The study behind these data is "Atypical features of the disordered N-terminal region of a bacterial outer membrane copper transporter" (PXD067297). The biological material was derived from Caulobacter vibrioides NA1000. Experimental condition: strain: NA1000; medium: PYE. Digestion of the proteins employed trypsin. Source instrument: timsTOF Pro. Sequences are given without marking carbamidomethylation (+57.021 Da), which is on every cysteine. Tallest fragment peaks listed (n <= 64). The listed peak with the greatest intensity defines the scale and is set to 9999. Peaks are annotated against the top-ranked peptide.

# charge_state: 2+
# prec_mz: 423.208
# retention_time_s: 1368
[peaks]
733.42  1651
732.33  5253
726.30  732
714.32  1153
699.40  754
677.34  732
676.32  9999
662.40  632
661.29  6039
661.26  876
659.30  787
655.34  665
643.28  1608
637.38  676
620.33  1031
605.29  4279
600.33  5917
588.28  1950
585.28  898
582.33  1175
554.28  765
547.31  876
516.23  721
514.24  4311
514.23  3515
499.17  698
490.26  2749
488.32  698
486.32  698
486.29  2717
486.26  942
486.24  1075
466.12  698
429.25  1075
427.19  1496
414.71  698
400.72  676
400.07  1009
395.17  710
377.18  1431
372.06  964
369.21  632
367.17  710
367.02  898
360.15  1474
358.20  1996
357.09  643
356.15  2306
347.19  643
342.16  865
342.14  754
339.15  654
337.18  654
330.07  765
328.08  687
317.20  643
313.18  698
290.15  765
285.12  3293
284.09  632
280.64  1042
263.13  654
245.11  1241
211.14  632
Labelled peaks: [(661.29, "y6"), (732.33, "y7"), (514.23, "y5"), (285.12, "y2"), (490.26, "b5"), (356.15, "y3"), (643.28, "y6-H2O"), (427.19, "y4"), (377.18, "int(AFSA)"), (714.32, "y7-H2O"), (367.17, "int(SAAH)")]
What it could be:
* IAFSAAHE	99%
Mods: none
Elemental formula: C38H56N10O12
Theoretical neutral mass: 844.4079 Da
Intensity explained: 30%
Cleavages seen: 6 of 7
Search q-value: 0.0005
Protein: Putative 8-amino-7-oxononanoate synthase (bioF, B8GVE2)
Residues: 358-365
Taxon: Caulobacter vibrioides
Specificity: one end was not made by the enzyme